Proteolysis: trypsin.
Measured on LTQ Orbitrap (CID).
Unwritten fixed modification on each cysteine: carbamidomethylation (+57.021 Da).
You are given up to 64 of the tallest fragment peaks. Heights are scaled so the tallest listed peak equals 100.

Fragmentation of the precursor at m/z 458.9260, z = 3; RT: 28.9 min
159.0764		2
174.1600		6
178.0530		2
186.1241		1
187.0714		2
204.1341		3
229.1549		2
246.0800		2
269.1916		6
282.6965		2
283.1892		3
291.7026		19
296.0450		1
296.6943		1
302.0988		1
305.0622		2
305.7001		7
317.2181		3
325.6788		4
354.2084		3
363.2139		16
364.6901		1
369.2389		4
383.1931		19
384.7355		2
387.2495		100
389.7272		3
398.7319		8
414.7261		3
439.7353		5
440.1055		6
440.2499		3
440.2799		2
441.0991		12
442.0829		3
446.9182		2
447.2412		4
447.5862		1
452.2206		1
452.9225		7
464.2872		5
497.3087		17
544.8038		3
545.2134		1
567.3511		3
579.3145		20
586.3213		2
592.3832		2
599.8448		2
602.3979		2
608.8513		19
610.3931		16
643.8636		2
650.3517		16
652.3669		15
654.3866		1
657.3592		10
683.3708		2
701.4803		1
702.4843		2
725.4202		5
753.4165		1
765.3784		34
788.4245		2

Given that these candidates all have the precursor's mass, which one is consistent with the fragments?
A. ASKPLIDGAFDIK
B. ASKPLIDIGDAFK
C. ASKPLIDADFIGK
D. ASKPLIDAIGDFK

Choose C, ASKPLIDADFIGK. The number of matched b and y ions is 14 for A, 14 for B, 20 for C and 16 for D.

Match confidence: very strong
Annotation:
* 765.3784 = y7
* 579.3145 = y5
* 383.1931 = y7^2
* 608.8513 = y11^2
* 497.3087 = b5
* 363.2139 = b7^2
* 610.3931 = b6
* 650.3517 = y6
* 652.3669 = y12^2
* 398.7319 = b8^2
* 452.9225 = precursor-H2O^3
* 305.7001 = b6^2
* 464.2872 = y4
* 725.4202 = b7
* 439.7353 = y8^2
* 447.2412 = b9-H2O^2
* 325.6788 = y6^2
* 317.2181 = y3
* 204.1341 = y2
* 544.8038 = y10^2
* 389.7272 = b8-H2O^2
* 354.2084 = b7-H2O^2
* 592.3832 = b6-H2O
* 586.3213 = b11^2
* 187.0714 = int DA
* 599.8448 = y11-H2O^2
* 159.0764 = b2
* 186.1241 = y2-H2O
* 296.6943 = b6-H2O^2
* 302.0988 = int DAD